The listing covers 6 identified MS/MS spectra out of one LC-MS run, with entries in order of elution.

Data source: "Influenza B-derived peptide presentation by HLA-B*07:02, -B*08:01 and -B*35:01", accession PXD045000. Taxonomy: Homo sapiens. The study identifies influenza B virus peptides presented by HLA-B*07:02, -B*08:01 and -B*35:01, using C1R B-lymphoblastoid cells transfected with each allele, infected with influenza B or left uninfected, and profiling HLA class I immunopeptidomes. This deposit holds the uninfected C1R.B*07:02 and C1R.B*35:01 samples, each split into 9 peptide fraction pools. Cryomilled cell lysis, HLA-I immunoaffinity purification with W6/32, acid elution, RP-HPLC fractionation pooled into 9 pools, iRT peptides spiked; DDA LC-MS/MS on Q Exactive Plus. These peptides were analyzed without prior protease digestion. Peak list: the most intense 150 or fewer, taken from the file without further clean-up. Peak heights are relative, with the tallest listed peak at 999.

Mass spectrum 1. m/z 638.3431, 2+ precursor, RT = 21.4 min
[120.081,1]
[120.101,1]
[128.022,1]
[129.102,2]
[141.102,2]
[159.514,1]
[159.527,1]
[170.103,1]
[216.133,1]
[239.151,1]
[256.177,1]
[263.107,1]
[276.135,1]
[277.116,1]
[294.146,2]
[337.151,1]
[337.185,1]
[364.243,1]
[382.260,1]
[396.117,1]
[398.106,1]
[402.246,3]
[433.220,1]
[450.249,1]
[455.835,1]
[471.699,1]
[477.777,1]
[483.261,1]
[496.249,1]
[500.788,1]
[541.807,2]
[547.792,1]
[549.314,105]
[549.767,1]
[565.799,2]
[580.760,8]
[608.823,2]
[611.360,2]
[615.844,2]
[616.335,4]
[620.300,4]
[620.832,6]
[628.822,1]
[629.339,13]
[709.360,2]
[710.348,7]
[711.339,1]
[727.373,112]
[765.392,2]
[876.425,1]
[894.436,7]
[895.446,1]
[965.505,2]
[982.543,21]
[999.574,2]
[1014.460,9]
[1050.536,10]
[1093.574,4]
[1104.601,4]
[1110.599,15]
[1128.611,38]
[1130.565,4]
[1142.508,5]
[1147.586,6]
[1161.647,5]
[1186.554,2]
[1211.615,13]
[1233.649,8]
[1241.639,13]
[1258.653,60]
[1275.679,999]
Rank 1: KPRETDVRQF
How sure: high, 90%
Other contenders: none
Chemical formula: C55H90N18O17
Bonds covered: 8 of 9
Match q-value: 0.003
Protein's organism: Homo sapiens
Stretches of unproven order: T5-D6
Explained peaks:
120.081,immonium F
276.135,y2-H2O
277.116,y2-NH3
294.146,y2
364.243,b3-H2O
382.260,b3
433.220,y3-NH3
450.249,y3
483.261,b8-NH3²⁺
549.314,y4
629.339,precursor-H2O²⁺
709.360,b6-H2O
710.348,b6-NH3
727.373,b6
765.392,y6
876.425,y7-H2O
894.436,y7
895.446,y7 iso1
982.543,b8
1050.536,y8
1093.574,b9-NH3
1110.599,b9
1130.565,y9-NH3
1147.586,y9
1275.679,precursor

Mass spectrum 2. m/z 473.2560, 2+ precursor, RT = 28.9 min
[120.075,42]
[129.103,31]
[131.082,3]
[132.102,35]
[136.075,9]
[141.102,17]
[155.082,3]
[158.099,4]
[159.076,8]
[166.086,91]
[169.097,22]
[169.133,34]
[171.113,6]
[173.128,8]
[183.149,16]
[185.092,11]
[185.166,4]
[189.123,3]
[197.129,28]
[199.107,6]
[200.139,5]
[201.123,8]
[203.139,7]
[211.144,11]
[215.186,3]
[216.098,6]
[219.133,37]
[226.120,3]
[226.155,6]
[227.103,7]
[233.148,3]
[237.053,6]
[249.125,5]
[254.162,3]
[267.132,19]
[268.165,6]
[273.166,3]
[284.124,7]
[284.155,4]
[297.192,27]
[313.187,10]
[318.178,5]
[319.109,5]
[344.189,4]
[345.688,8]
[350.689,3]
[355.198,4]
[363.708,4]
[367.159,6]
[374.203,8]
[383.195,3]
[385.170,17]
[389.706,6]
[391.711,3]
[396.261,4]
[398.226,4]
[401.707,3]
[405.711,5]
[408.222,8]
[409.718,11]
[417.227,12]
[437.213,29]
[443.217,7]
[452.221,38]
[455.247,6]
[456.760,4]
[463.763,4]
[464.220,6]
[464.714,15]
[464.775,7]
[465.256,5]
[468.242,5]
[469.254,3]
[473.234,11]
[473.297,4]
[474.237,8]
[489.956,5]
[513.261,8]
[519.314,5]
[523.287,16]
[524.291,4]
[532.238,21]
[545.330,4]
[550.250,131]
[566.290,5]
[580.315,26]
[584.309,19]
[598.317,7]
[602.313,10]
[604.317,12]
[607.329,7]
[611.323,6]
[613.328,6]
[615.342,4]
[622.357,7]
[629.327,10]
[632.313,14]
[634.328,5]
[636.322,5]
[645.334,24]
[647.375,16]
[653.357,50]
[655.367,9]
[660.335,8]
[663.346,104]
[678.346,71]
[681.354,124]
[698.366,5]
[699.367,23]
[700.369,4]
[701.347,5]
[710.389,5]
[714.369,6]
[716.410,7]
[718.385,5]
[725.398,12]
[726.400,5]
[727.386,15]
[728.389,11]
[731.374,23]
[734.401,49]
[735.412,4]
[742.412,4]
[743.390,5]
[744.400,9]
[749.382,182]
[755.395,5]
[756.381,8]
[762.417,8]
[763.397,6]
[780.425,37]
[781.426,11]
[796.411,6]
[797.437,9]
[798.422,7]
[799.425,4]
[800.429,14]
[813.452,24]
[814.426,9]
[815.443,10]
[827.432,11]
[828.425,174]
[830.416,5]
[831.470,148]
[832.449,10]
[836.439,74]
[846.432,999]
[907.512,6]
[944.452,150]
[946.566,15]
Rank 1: VPAKPEGTF
How sure: very high, 99%
Other contenders: none
Chemical formula: C44H68N10O13
Bonds covered: 7 of 8
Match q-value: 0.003
Protein's organism: Homo sapiens
Stretches of unproven order: P5-E6
Explained peaks:
131.082,GT-CO internal
141.102,PA-CO internal
159.076,GT internal
166.086,y1
169.097,PA internal
169.133,a2
197.129,b2
199.107,PE-CO internal
200.139,AK internal
226.155,KP internal
227.103,PE internal
249.125,y2-H2O
267.132,y2
268.165,b3
284.124,PEG internal
297.192,PAK internal
355.198,KPE internal
385.170,PEGT internal
396.261,b4
523.287,PAKPE internal
524.291,PAKPE internal iso1
532.238,y5-H2O
550.250,y5
622.357,b6
660.335,y6-H2O
678.346,y6
731.374,y7-H2O
749.382,y7
762.417,b8-H2O
763.397,b8-NH3
780.425,b8
781.426,b8 iso1
828.425,y8-H2O
846.432,y8

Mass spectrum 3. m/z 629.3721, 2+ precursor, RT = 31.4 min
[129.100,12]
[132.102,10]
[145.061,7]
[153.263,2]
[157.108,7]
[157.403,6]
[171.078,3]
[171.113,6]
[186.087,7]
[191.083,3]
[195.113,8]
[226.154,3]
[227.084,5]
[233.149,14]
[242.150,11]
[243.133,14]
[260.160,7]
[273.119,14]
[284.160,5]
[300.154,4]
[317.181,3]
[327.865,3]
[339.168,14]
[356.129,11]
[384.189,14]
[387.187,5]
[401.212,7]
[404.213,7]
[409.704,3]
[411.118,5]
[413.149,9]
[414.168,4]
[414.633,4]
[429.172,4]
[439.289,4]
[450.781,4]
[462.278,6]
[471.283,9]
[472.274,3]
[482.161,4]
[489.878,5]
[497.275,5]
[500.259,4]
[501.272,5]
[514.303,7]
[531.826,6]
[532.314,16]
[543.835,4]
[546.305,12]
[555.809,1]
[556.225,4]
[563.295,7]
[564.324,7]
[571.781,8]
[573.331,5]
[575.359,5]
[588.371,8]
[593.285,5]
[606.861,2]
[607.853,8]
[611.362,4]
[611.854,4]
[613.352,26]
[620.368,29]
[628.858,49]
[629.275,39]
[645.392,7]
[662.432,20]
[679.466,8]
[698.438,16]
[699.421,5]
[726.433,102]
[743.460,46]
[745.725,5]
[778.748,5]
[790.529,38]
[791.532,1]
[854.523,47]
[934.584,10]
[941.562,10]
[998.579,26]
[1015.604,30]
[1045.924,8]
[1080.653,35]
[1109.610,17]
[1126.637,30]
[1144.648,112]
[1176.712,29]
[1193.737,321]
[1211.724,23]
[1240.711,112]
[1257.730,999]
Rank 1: RPM[Oxidation]VLLKSGQL
How sure: high, 90%
Other contenders: none
Chemical formula: C55H100N16O15S
Bonds covered: 7 of 10
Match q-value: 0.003
Protein's organism: Homo sapiens
Stretches of unproven order: R1-V4
Explained peaks:
132.102,y1
242.150,y2-H2O
243.133,y2-NH3
260.160,y2
300.154,y3-NH3
317.181,y3
387.187,y4-NH3
404.213,y4
462.278,b8-H2O²⁺
471.283,b8²⁺
500.259,b4
613.352,b5
620.368,precursor-H2O²⁺
645.392,y6
662.432,b6-CH4SO
698.438,a6
726.433,b6
790.529,b7-CH4SO
791.532,b7-CH4SO iso1
854.523,b7
934.584,b9-CH4SO
941.562,b8
998.579,b9
1109.610,b10-NH3
1126.637,b10
1257.730,precursor

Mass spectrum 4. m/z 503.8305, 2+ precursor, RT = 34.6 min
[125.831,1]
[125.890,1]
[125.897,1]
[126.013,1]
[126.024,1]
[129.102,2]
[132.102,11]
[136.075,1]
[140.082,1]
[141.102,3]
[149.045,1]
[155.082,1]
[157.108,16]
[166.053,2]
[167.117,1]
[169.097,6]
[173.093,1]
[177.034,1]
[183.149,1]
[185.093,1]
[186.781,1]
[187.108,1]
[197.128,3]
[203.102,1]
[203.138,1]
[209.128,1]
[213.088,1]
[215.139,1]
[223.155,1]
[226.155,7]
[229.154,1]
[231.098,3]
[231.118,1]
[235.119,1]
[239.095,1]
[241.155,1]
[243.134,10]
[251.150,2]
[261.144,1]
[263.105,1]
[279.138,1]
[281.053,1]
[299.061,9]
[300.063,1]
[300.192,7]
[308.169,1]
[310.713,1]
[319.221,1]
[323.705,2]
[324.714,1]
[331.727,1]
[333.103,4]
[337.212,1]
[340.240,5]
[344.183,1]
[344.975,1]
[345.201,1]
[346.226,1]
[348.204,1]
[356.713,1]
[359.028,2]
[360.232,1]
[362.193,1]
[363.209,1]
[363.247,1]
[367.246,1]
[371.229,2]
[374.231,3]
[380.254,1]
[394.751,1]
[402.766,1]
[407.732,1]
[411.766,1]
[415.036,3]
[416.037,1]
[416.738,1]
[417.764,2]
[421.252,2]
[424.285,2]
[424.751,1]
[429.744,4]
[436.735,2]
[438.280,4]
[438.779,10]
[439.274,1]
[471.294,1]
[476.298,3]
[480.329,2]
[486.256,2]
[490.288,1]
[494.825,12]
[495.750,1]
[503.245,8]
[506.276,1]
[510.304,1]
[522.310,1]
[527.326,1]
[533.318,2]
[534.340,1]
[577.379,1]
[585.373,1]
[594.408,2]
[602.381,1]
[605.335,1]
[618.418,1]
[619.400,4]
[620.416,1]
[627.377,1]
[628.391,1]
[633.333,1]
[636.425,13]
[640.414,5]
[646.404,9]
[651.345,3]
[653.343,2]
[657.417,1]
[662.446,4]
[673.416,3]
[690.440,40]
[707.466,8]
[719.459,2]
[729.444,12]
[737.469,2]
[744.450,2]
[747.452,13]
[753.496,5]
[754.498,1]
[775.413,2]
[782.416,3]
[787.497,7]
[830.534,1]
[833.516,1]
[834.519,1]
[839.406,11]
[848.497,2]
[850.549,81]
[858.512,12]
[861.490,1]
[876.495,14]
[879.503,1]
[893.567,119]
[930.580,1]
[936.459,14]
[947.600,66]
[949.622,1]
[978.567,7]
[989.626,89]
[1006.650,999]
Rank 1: RPLLRAPAL
How sure: high, 90%
Other contenders: none
Chemical formula: C46H83N15O10
Bonds covered: 8 of 8
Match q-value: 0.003
Protein's organism: Homo sapiens
Stretches of unproven order: none
Explained peaks:
132.102,y1
203.138,y2
300.192,y3
367.246,b3
371.229,y4
402.766,b7²⁺
438.280,b8²⁺
480.329,b4
494.825,precursor-H2O²⁺
510.304,y5-NH3
527.326,y5
618.418,b5-H2O
619.400,b5-NH3
636.425,b5
640.414,y6
690.440,b6-NH3
707.466,b6
753.496,y7
754.498,y7 iso1
787.497,b7-NH3
833.516,y8-NH3
834.519,y8-NH3 iso1
850.549,y8
1006.650,precursor

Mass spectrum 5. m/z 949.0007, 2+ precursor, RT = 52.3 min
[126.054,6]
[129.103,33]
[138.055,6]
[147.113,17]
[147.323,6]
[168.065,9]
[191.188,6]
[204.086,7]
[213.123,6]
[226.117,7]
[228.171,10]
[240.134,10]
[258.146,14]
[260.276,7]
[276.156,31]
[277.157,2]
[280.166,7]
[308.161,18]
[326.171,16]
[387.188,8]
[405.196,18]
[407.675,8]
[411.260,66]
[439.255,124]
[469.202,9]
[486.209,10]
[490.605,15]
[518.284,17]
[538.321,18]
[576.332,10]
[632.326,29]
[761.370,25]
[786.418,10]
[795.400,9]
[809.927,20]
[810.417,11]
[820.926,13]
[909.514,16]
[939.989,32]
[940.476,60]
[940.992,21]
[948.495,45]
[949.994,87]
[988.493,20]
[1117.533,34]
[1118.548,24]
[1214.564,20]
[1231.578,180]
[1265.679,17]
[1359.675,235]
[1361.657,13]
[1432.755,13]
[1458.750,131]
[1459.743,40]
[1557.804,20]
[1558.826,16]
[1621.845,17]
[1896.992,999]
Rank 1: [Gln->pyro-Glu]-QTLIVKNENLENLEEK
How sure: very high, 99%
Other contenders: none
Chemical formula: C82H137N21O30
Bonds covered: 12 of 15
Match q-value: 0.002
Protein's organism: Homo sapiens
Stretches of unproven order: Q1-L3, N9-L10
Explained peaks:
129.103,y1-H2O
147.113,y1
228.171,VK internal
258.146,y2-H2O
276.156,y2
277.157,y2 iso1
308.161,b3-H2O
326.171,b3
387.188,y3-H2O
405.196,y3
411.260,a4
439.255,b4
518.284,y4
538.321,b5
632.326,y5
761.370,y6
786.418,y13²⁺
909.514,b8
939.989,precursor-H2O²⁺
940.476,precursor-NH3²⁺
988.493,y8
1117.533,y9
1214.564,y10-NH3
1231.578,y10
1265.679,b11
1359.675,y11
1458.750,y12
1459.743,y12 iso1
1621.845,b14
1896.992,precursor

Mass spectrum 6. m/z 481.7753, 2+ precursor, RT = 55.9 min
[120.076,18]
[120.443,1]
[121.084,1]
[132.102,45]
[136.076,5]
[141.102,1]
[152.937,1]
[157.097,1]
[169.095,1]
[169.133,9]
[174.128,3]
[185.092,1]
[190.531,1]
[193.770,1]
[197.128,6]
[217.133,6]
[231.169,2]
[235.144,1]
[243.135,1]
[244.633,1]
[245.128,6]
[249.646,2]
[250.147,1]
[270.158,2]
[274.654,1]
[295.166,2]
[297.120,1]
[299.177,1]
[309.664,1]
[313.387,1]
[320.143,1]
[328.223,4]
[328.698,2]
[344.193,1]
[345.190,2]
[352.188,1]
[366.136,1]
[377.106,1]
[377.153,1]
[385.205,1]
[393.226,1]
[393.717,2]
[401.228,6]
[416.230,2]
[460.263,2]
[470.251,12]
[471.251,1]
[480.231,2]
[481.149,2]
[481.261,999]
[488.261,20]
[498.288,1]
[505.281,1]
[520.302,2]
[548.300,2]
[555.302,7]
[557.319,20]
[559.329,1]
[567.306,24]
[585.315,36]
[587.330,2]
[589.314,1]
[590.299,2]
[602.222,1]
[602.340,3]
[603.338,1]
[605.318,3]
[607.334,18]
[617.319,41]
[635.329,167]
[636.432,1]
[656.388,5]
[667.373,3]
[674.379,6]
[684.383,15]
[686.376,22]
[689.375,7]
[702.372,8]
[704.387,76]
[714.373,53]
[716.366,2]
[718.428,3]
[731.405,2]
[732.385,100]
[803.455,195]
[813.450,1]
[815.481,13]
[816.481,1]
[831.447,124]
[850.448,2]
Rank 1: FPRFSPVL
How sure: very high, 99%
Other contenders: none
Chemical formula: C48H71N11O10
Bonds covered: 7 of 7
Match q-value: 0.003
Protein's organism: Homo sapiens
Stretches of unproven order: none
Explained peaks:
132.102,y1
157.097,SP-CO internal
169.133,PV-CO internal
185.092,SP internal
197.128,PV internal
217.133,a2
231.169,y2
245.128,b2
274.654,b4²⁺
328.223,y3
401.228,b3
416.230,b7²⁺
488.261,PRFS internal
520.302,a4
548.300,b4
585.315,PRFSP internal
607.334,a5
617.319,b5-H2O
635.329,b5
684.383,PRFSPV internal
704.387,a6
714.373,b6-H2O
718.428,y6
732.385,b6
803.455,a7
813.450,b7-H2O
815.481,y7
816.481,y7 iso1
831.447,b7